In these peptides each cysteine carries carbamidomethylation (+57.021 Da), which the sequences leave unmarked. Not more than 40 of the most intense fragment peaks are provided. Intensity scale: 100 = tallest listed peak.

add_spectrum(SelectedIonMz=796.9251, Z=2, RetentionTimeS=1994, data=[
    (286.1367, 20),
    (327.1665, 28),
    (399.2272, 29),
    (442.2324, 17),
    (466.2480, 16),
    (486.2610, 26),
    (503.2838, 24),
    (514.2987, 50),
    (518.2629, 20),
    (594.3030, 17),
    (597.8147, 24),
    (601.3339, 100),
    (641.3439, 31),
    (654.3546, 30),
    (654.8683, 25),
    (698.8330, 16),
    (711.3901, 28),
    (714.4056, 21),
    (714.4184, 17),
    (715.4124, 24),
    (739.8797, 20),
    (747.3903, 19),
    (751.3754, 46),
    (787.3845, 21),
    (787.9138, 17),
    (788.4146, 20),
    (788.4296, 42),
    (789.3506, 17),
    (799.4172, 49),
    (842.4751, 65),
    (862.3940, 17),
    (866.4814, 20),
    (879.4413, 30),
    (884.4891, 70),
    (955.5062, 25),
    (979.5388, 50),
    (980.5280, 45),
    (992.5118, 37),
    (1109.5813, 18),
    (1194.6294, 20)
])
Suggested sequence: VGEISQHQLSPIER
Probability: 99%
Other possibilities: none found
Mods: none | Chemical formula: C68H113N21O23 | Theoretical neutral mass: 1591.8318 Da | Mass error: +2.4 ppm | Share of listed intensity explained: 51% | Neutral mass: 1591.836 Da | Stretches of unproven order: G2-E3, P11-R14
Identified fragments:
286.14	b3
399.23	b4
486.26	b5
514.30	y4
597.81	y10^2+
601.33	y5
654.35	y11^2+
714.42	y6
747.39	y13^2+
751.38	b7
787.91	precursor-H2O^2+
788.41	precursor-NH3^2+
842.48	y7
862.39	b8-NH3
879.44	b8
979.54	y8
992.51	b9
1194.63	y10

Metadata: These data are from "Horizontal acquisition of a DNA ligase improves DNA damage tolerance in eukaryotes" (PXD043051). Species: Adineta vaga. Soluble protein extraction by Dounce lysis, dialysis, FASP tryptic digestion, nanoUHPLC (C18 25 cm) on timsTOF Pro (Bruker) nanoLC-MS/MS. Experimental condition: material: whole animal soluble protein extract. Protease for the digest: trypsin. The data come from timsTOF Pro.